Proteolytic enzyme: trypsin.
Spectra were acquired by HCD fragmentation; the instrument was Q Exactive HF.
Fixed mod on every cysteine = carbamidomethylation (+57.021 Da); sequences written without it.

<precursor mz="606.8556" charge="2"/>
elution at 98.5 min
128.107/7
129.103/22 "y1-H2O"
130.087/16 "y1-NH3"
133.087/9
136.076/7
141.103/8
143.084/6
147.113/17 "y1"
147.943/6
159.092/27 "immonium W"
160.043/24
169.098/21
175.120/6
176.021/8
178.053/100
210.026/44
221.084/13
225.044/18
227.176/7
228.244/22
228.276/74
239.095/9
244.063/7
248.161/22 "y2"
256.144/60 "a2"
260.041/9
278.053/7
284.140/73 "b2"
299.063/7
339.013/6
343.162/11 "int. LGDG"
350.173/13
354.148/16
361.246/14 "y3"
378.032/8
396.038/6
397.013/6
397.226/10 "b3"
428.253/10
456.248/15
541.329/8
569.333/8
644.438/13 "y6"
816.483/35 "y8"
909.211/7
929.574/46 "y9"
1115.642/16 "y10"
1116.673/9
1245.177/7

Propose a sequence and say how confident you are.
PWLGDGLLITK
Confidence: firm, 99%

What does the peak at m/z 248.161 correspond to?
The peak at m/z 248.161 is y2: the last 2 residues (TK), charge 1+.

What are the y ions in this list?
y1, y2, y3, y6, y8, y9 and y10.

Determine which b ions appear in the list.
b2 and b3.